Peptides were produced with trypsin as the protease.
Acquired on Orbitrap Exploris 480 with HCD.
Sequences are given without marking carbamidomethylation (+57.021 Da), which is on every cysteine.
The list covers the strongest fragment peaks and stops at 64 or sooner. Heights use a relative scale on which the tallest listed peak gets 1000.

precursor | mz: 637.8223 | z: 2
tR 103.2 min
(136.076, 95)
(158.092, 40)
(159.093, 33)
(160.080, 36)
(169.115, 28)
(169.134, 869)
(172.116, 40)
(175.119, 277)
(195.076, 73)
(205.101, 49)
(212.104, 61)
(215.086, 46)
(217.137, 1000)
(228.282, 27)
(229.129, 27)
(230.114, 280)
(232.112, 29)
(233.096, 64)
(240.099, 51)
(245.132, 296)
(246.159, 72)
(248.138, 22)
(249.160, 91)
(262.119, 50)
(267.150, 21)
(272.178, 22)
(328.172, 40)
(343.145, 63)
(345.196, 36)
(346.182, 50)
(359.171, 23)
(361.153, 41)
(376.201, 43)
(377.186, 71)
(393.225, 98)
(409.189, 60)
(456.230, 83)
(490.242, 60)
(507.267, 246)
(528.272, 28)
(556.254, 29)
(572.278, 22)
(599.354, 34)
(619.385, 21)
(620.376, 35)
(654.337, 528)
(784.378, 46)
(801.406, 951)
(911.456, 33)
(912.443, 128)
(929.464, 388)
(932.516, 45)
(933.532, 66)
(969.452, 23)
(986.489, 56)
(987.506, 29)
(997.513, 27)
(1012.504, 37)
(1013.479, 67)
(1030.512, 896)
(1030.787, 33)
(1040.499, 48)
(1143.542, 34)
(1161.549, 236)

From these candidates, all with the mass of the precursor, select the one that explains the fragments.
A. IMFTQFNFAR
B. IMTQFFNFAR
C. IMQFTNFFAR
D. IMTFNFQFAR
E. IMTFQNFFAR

B
Matched b and y ions: 8 for A, 11 for B, 7 for C, 8 for D and 9 for E.

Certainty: 99%
Labelled peaks:
217.137 a2
801.406 y6
1030.512 y8
654.337 y5
929.464 y7
245.132 b2
230.114 int TQ
175.119 y1
507.267 y4
1161.549 y9
912.443 y7-NH3
393.225 y3
456.230 b4-H2O
246.159 y2
377.186 int TQF
1013.479 y8-NH3
233.096 int MT
343.145 int MTQ-H2O
212.104 int TQ-H2O
490.242 y4-NH3
409.189 int FFN
262.119 int FN
346.182 b3
205.101 int MT-CO
784.378 y6-NH3
215.086 int MT-H2O
376.201 y3-NH3
361.153 int MTQ
328.172 b3-H2O
158.092 y1-NH3
1012.504 y8-H2O
1143.542 y9-H2O
556.254 int FFNF
229.129 y2-NH3
359.171 int TQF-H2O
572.278 y9-H2O++